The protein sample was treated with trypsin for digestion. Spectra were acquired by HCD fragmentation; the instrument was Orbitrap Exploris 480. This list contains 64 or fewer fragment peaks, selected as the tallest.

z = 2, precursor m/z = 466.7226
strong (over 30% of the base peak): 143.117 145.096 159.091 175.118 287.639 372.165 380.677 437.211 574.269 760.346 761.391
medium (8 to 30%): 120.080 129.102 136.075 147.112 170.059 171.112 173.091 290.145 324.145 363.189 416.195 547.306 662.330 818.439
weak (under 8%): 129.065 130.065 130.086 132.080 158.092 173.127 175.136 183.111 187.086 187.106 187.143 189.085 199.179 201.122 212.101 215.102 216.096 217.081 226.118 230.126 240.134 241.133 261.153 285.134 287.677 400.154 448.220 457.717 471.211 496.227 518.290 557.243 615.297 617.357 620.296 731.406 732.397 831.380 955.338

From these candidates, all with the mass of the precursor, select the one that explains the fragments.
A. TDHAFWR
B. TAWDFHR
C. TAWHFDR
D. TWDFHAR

C fits best. Matched b and y ions stand at 4 for A, 8 for B, 11 for C and 3 for D.

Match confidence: firm, 99%
Labelled peaks: 159.091 Imm-W, 574.269 y4, 287.639 y4^2+, 760.346 y5, 145.096 a2, 437.211 y3, 380.677 y5^2+, 175.118 y1, 372.165 y5-17^2+, 173.091 b2, 416.195 y6^2+, 120.080 Imm-F, 324.145 WH internal, 290.145 y2, 831.380 y6, 557.243 y4-17, 457.717 prec-18^2+, 285.134 HF internal, 158.092 y1-17, 496.227 b4, 471.211 WHF internal